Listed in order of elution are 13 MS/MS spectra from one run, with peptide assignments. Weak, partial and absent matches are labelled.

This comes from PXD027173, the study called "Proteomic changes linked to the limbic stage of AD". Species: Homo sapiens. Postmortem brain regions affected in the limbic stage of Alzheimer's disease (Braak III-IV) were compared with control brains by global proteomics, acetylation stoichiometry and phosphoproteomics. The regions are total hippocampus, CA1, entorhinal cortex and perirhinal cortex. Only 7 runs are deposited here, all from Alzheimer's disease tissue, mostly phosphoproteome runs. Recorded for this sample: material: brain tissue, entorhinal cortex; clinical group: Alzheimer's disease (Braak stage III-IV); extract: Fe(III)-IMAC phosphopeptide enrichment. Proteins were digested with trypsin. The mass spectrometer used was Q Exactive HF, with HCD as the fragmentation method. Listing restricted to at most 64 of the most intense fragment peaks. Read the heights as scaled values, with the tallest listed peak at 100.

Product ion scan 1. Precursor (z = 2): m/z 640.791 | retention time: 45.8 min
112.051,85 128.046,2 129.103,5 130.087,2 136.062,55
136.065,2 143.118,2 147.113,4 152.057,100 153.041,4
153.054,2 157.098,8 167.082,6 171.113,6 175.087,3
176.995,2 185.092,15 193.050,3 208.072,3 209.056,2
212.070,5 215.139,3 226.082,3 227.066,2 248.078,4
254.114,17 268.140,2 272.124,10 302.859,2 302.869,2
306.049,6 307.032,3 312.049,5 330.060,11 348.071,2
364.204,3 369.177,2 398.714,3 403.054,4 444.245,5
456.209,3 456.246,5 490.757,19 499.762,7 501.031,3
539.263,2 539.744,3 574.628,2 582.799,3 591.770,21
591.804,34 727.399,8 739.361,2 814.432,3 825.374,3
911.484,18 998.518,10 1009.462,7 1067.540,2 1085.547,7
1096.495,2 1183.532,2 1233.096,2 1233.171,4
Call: PSSPSPSVVS[+79.9663]EK, probability 98%
Peak labels:
129.103 → y1-H2O
130.087 → y1-NH3
147.113 → y1
157.098 → a2
167.082 → b2-H2O
185.092 → b2
254.114 → b3-H2O
272.124 → b3
364.204 → y7-H3PO4^2+
369.177 → b4
444.245 → y4-H3PO4
456.209 → b5
456.246 → y9-H3PO4^2+
499.762 → y10-H3PO4^2+
539.744 → y10-H2O^2+
591.804 → precursor-H3PO4^2+
727.399 → y7-H3PO4
739.361 → b8
814.432 → y8-H3PO4
825.374 → y7
911.484 → y9-H3PO4
998.518 → y10-H3PO4
1009.462 → y9
1085.547 → y11-H3PO4
1096.495 → y10
1183.532 → y11

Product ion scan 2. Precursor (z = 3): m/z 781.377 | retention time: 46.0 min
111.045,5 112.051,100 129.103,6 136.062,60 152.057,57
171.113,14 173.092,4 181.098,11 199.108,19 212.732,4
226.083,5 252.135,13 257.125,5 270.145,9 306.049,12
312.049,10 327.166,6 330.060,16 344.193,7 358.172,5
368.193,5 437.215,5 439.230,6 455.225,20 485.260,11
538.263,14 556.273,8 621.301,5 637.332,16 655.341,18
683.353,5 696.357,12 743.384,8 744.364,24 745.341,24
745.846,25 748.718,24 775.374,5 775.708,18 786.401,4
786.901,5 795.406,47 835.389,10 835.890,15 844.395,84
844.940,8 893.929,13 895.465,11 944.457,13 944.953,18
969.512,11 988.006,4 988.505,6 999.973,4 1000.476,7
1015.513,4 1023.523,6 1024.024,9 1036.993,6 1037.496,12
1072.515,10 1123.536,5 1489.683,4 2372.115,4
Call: PTAGQTVPTPQQS[+79.9663]PKPQEQSR, probability 90%
Peak labels:
171.113 → a2
173.092 → internal TA
181.098 → b2-H2O
199.108 → b2
252.135 → b3-H2O
257.125 → internal QQ
270.145 → b3
327.166 → b4
358.172 → internal TAGQ
437.215 → b5-H2O
455.225 → b5
485.260 → y8^2+
538.263 → b6-H2O
556.273 → b6
637.332 → b7-H2O
655.341 → b7
696.357 → y12-H3PO4^2+
744.364 → y6
745.341 → y12^2+
745.846 → y12^2+ M+1
748.718 → precursor-H3PO4^3+
775.374 → precursor-H2O^3+
775.708 → precursor-NH3^3+
795.406 → y14-H3PO4^2+
835.389 → y14-H2O^2+
835.890 → y14-H2O^2+ M+1
844.395 → y14^2+
844.940 → y15-H3PO4^2+
893.929 → y15^2+
895.465 → y16-H3PO4^2+
944.457 → y16^2+
944.953 → y16^2+ M+1
969.512 → y8
988.006 → y18-H3PO4^2+
988.505 → y18-H3PO4^2+ M+1
999.973 → y17-NH3^2+
1000.476 → y17-NH3^2+ M+1
1023.523 → y19-H3PO4^2+
1024.024 → y19-H3PO4^2+ M+1
1036.993 → y18^2+
1037.496 → y18^2+ M+1
1072.515 → y19^2+
1489.683 → y12

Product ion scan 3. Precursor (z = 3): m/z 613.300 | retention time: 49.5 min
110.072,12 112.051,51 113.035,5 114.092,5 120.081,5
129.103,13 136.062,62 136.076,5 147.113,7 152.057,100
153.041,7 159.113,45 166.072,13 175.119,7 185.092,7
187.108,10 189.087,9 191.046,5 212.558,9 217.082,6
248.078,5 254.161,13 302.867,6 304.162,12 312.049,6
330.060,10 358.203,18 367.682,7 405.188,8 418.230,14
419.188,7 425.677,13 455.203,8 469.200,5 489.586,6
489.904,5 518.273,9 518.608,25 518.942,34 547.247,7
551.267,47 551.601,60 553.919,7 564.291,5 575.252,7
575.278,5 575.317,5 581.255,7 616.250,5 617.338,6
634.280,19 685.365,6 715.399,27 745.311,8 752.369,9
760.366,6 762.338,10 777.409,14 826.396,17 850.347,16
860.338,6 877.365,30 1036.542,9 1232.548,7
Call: SVPSHT[+79.9663]LPSHPVTPSSK, probability 70% / SVPS[+79.9663]HTLPSHPVTPSSK, probability 5%
Peak labels, assuming the first:
110.072 → imm H
129.103 → y1-H2O
147.113 → y1
159.113 → a2
187.108 → b2
358.203 → y7^2+
418.230 → y4
551.267 → y15^3+
551.601 → y15^3+ M+1
575.317 → y11^2+
685.365 → y13-H3PO4^2+
715.399 → y7
777.409 → y15-H3PO4^2+
826.396 → y15^2+
1036.542 → y10

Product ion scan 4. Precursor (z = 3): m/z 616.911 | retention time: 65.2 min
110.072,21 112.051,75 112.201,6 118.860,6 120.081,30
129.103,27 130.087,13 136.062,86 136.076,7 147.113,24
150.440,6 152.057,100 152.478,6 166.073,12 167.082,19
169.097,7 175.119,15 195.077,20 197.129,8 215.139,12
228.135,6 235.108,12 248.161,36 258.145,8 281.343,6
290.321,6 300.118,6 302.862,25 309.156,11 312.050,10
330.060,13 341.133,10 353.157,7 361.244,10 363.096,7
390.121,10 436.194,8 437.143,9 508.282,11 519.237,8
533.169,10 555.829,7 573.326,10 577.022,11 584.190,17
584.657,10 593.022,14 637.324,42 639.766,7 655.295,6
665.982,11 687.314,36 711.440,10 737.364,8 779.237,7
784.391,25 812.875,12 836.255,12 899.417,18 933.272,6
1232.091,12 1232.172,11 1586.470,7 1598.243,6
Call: SQHS[+79.9663]SGN[+0.9840]GNDFEM[+15.9949]ITK, probability 90%
Peak labels:
110.072 → imm H
120.081 → imm F
129.103 → y1-H2O
130.087 → y1-NH3
147.113 → y1
248.161 → y2
341.133 → b7-H3PO4^2+
353.157 → b3
361.244 → y3
390.121 → b7^2+
508.282 → y4
533.169 → b10^2+
573.326 → y5-CH4SO
637.324 → y5
779.237 → b7
784.391 → y6
836.255 → b8
899.417 → y7
933.272 → b9-NH3

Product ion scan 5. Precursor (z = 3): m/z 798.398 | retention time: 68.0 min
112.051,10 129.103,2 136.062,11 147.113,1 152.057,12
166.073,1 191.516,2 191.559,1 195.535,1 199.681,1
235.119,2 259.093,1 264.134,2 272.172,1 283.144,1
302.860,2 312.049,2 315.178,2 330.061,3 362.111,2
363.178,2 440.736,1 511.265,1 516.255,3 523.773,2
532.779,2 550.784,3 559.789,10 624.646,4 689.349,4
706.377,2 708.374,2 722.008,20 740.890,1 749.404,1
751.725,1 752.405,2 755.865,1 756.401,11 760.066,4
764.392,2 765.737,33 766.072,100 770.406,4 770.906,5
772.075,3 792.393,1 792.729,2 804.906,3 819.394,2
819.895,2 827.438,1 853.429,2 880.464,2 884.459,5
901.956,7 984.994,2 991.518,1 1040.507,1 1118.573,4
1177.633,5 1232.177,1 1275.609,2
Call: ASRPLSAS[+79.9663]QPSLPHGAPGPAASTR, probability 50% / ASRPLS[+79.9663]ASQPSLPHGAPGPAASTR, probability 40%
Peak labels, assuming the first:
315.178 → b3
363.178 → internal PHGA
440.736 → b9-H3PO4^2+
511.265 → y11^2+
532.779 → b11-H3PO4^2+
550.784 → y12-H2O^2+
559.789 → y12^2+
706.377 → b14-H3PO4^2+
708.374 → y15^2+
752.405 → b8-H3PO4
756.401 → y8
765.737 → precursor-H3PO4^3+
770.406 → b16-H3PO4^2+
770.906 → b16-H3PO4^2+ M+1
792.393 → precursor-H2O^3+
792.729 → precursor-H2O^3+ M+1
819.394 → b16^2+
819.895 → b16^2+ M+1
827.438 → y9
880.464 → b9-H3PO4
884.459 → y10
1118.573 → y12
1177.633 → b12-H3PO4
1275.609 → b12

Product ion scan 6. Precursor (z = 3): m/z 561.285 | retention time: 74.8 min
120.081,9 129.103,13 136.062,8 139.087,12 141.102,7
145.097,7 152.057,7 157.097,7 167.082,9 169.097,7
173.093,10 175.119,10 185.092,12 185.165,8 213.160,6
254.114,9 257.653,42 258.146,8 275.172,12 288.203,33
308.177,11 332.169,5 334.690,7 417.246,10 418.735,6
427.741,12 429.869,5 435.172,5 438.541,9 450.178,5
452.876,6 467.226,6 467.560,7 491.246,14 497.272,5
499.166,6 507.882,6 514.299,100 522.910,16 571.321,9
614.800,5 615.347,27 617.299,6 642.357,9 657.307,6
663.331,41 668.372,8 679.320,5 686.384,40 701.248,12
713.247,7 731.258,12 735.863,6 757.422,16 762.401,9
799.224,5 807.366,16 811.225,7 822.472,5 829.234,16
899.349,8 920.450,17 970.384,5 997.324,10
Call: LKSS[+79.9663]PVDLVTATDQK, probability 65% / LKS[+79.9663]SPVDLVTATDQK, probability 15%
Peak labels, assuming the first:
129.103 → y1-H2O
258.146 → y2-NH3
275.172 → y2
332.169 → y6^2+
491.246 → y4
663.331 → y6
762.401 → y7
807.366 → b7
822.472 → b8-H3PO4
920.450 → b8

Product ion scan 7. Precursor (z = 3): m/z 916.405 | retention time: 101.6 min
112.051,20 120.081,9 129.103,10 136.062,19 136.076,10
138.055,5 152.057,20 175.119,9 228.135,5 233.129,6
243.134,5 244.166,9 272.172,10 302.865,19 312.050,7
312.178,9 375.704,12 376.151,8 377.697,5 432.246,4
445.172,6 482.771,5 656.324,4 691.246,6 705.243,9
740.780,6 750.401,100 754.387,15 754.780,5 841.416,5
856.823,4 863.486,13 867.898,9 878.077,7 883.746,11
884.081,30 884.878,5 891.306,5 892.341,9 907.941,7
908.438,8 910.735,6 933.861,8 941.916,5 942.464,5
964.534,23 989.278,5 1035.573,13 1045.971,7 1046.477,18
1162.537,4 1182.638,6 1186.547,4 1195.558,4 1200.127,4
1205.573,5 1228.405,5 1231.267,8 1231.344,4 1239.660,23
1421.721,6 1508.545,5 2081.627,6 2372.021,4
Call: PYDS[+79.9663]SEDDKEYVGFATLPNQVHR, probability 60% / PYDSS[+79.9663]EDDKEYVGFATLPNQVHR, probability 35%
Peak labels, assuming the first:
120.081 → imm F
136.076 → imm Y
175.119 → y1
228.135 → internal QV
233.129 → a2
312.178 → y2
375.704 → y6^2+
376.151 → b3
432.246 → y7^2+
445.172 → b4-H3PO4
482.771 → y8^2+
705.243 → b11^2+
750.401 → y6
754.780 → b12^2+
856.823 → b14^2+
863.486 → y7
883.746 → precursor-H3PO4^3+
884.081 → precursor-H3PO4^3+ M+1
891.306 → b8-H3PO4
892.341 → b15^2+
910.735 → precursor-NH3^3+
933.861 → b16-H2O^2+
964.534 → y8
989.278 → b8
1035.573 → y9
1182.638 → y10
1228.405 → b10-H2O
1239.660 → y11
1508.545 → b12

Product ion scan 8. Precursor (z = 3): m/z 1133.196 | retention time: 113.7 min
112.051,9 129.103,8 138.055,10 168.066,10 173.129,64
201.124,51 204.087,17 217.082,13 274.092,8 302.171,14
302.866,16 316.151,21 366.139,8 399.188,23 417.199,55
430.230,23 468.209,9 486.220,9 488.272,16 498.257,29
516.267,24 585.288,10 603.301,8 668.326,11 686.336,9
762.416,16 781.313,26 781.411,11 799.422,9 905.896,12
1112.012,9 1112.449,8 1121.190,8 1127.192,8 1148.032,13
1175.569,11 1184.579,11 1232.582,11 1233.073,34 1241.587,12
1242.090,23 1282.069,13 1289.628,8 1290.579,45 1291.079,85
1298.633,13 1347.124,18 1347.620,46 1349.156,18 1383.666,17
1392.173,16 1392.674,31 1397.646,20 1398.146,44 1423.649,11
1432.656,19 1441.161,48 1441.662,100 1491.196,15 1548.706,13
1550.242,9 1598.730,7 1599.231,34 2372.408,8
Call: TVTDVSTIDGNAAELVSGRPVSDTTEPSS[+79.9663]PEGK with an M+1 precursor, probability 60% / TVTDVSTIDGNAAELVSGRPVSDTTEPS[+79.9663]SPEGK with an M+1 precursor, probability 25%
Peak labels, assuming the first:
129.103 → y1-H2O
173.129 → a2
201.124 → b2
217.082 → internal TD
302.171 → b3
316.151 → y3-NH3
399.188 → b4-H2O
417.199 → b4
430.230 → y4
488.272 → a5
498.257 → b5-H2O
516.267 → b5
585.288 → b6-H2O
603.301 → b6
686.336 → b7-H2O
781.313 → y7
799.422 → b8-H2O
905.896 → y17^2+
1112.012 → y21^2+
1112.449 → y10
1127.192 → precursor-NH3^3+
1184.579 → b24-H2O^2+
1233.073 → y24^2+
1241.587 → y25-H3PO4^2+
1242.090 → y25-H3PO4^2+ M+1
1282.069 → y25-NH3^2+
1290.579 → y25^2+
1291.079 → y25^2+ M+1
1347.124 → y26^2+
1347.620 → y26^2+ M+1
1392.173 → b28-NH3^2+
1392.674 → b28-NH3^2+ M+1
1397.646 → y27^2+
1398.146 → y27^2+ M+1
1432.656 → y28-NH3^2+
1441.161 → y28^2+
1441.662 → y28^2+ M+1
1598.730 → y31^2+
1599.231 → y31^2+ M+1

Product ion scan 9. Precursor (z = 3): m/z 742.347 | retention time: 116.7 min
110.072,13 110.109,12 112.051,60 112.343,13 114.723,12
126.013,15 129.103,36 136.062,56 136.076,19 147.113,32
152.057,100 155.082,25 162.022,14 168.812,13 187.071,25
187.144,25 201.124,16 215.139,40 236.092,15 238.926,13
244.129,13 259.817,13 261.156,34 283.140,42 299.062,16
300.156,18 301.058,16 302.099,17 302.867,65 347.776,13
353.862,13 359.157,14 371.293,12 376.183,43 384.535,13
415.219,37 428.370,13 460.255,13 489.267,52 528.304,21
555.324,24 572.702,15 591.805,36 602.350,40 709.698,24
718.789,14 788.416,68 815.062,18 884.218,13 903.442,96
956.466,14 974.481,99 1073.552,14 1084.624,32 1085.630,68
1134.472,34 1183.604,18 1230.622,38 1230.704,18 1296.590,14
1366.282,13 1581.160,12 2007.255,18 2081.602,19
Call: LTAELST[+79.9663]PDGSVADGEILDNK, probability 70% / LTAELS[+79.9663]TPDGSVADGEILDNK, probability 25% / LTAELSTPDGS[+79.9663]VADGEILDNK, probability 5%
Peak labels, assuming the first:
129.103 → y1-H2O
147.113 → y1
187.144 → a2
215.139 → b2
244.129 → y2-NH3
261.156 → y2
300.156 → internal GEI
302.099 → internal DGE
359.157 → y3-NH3
376.183 → y3
415.219 → b4
489.267 → y4
528.304 → b5
602.350 → y5
788.416 → y7
903.442 → y8
956.466 → y9-H2O
974.481 → y9
1073.552 → y10
1134.472 → b11-H2O

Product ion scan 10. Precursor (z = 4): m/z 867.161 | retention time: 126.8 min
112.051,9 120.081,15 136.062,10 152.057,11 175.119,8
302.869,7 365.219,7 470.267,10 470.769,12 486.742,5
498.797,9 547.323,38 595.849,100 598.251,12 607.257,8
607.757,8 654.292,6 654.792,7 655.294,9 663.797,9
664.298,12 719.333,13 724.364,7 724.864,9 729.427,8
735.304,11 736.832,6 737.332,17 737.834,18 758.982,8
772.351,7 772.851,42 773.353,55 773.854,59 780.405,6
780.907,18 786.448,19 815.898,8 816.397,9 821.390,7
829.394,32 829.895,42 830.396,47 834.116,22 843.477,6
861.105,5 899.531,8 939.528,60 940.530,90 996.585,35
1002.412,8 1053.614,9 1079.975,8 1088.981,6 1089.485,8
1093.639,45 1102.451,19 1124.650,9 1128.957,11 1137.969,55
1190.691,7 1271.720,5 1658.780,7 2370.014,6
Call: S[+79.9663]PSSPIHEEDEEKLSEDVDAPPPLGGAELALR with an M+1 precursor, probability 40% / SPSS[+79.9663]PIHEEDEEKLSEDVDAPPPLGGAELALR with an M+1 precursor, probability 35% / SPS[+79.9663]SPIHEEDEEKLSEDVDAPPPLGGAELALR with an M+1 precursor, probability 10%
Peak labels, assuming the first:
175.119 → y1
365.219 → y7^2+
498.797 → y10^2+
547.323 → y11^2+
595.849 → y12^2+
729.427 → y7
735.304 → b19^3+
758.982 → b20^3+
786.448 → y8
899.531 → y9
996.585 → y10
1088.981 → b20-H3PO4^2+
1089.485 → b20-H3PO4^2+ M+1
1093.639 → y11
1102.451 → b19^2+
1128.957 → b20-H2O^2+
1137.969 → b20^2+
1190.691 → y12

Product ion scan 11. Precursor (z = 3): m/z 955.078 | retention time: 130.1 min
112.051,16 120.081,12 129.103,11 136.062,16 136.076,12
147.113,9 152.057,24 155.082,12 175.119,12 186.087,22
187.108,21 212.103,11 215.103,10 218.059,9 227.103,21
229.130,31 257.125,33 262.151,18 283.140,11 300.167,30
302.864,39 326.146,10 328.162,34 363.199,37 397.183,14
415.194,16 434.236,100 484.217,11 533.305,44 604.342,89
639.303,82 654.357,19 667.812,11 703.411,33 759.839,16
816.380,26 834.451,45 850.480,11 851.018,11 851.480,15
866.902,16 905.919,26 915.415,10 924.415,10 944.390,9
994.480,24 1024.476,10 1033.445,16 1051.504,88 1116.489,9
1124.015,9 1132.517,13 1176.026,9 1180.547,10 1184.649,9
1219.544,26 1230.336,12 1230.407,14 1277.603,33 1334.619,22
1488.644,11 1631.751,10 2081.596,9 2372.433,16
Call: GAGAASSTDSLDT[+79.9663]LSN[+0.9840]GPEGC[+57.0215]MVAVATSR, probability 90%
Peak labels:
155.082 → internal GP
175.119 → y1
186.087 → b3
218.059 → internal GC[+57.0215]
227.103 → internal PE
229.130 → a4
257.125 → b4
262.151 → y2
300.167 → a5
328.162 → b5
363.199 → y3
397.183 → b6-H2O
415.194 → b6
434.236 → y4
484.217 → b7-H2O
533.305 → y5
604.342 → y6
639.303 → y12^2+
667.812 → y13^2+
703.411 → y7
759.839 → y15-H2O^2+
816.380 → y16-H2O^2+
834.451 → y8
866.902 → y17-H3PO4^2+
924.415 → y18-H3PO4^2+
994.480 → y9
1024.476 → y20-H3PO4^2+
1033.445 → b12
1051.504 → y10
1116.489 → b13-H3PO4
1132.517 → y22-H3PO4^2+
1176.026 → y23-H3PO4^2+
1180.547 → y11
1219.544 → y24-H3PO4^2+
1277.603 → y12
1334.619 → y13
1488.644 → b17-H3PO4
1631.751 → y16-H2O

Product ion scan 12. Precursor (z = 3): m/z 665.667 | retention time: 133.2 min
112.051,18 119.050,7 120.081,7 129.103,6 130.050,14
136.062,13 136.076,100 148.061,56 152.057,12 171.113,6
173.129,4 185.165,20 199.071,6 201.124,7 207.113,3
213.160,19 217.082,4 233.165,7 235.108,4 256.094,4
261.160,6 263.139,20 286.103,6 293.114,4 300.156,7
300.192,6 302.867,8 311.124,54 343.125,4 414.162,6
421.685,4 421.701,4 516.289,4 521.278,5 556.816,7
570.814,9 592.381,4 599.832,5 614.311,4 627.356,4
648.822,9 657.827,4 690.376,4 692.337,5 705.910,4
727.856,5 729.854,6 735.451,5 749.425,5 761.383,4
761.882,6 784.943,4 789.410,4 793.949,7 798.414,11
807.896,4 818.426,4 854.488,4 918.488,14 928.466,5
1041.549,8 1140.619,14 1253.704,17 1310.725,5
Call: VLSPLRS[+79.9663]PPLIGSESAYE, probability 85%
Peak labels:
130.050 → y1-H2O
136.076 → imm Y
148.061 → y1
171.113 → internal IG
173.129 → internal LS-CO
185.165 → a2
199.071 → internal SE-H2O
201.124 → internal LS
207.113 → internal AY-CO
213.160 → b2
217.082 → internal SE
235.108 → internal AY
293.114 → y2-H2O
300.192 → b3
311.124 → y2
570.814 → b10^2+
627.356 → b11^2+
690.376 → b13-H2O^2+
735.451 → b7-H3PO4
793.949 → b16-H3PO4^2+
798.414 → b15-H2O^2+
1140.619 → b10
1253.704 → b11
1310.725 → b12

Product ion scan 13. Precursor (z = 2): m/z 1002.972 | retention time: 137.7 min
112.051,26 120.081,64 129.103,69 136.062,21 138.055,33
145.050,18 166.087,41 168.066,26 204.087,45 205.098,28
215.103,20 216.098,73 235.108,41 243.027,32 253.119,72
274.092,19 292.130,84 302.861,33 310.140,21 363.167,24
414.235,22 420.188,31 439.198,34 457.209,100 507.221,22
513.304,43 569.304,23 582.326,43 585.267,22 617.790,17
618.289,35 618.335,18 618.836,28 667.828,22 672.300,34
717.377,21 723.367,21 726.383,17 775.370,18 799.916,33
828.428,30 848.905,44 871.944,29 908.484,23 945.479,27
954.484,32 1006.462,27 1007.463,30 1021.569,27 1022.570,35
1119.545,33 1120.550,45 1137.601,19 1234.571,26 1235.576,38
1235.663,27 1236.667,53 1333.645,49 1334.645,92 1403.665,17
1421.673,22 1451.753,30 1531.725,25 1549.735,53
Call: KLGDVS[+79.9663]PTQIDVSQFGSF, probability 98%
Peak labels:
120.081 → imm F
166.087 → y1
205.098 → internal FG
215.103 → internal DV
216.098 → internal SQ
235.108 → y2-H2O
253.119 → y2
292.130 → y3-H2O
310.140 → y3
363.167 → internal SQF
414.235 → b4
420.188 → internal SQFG
439.198 → y4-H2O
457.209 → y4
513.304 → b5
582.326 → b6-H3PO4
585.267 → y5
617.790 → b11^2+
618.335 → b12-H3PO4^2+
672.300 → y6
908.484 → b9-H3PO4
1006.462 → b9
1007.463 → b9 M+1
1021.569 → b10-H3PO4
1022.570 → b10-H3PO4 M+1
1119.545 → b10
1120.550 → b10 M+1
1234.571 → b11
1235.576 → b11 M+1
1235.663 → b12-H3PO4
1333.645 → b12